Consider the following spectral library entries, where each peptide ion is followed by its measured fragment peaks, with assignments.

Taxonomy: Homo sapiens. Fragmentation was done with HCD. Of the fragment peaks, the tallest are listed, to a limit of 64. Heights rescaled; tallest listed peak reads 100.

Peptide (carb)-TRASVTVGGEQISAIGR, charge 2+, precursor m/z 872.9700
119.322 <2%>,
126.012 <2%>,
129.103 <25%>,
232.141 <8%> <y2>,
296.196 <5%>,
301.151 <5%>,
354.179 <8%>,
372.189 <24%>,
416.261 <4%> <y4>,
441.211 <5%>,
459.215 <9%>,
468.235 <4%>,
540.282 <7%> <b5-H2O>,
558.293 <28%> <b5>,
559.287 <4%>,
572.303 <5%>,
659.338 <7%> <b6>,
699.811 <4%>,
740.395 <7%> <b7-H2O>,
744.436 <5%> <y7>,
750.127 <4%>,
758.403 <16%> <b7>,
786.940 <5%>,
787.448 <6%>,
797.412 <5%> <b8-H2O>,
815.447 <13%> <b8>,
856.957 <4%>,
862.479 <5%>,
862.817 <5%>,
863.964 <7%> <prec-H2O++>,
864.949 <6%>,
884.447 <8%>,
930.499 <15%> <y9>,
983.503 <5%> <b10-H2O>,
987.524 <100%> <y10>,
1086.588 <31%> <y11>,
1187.642 <76%> <y12>,
1286.701 <22%> <y13>,
1373.741 <25%> <y14>,
1444.777 <18%> <y15>
Conf.: high, 99%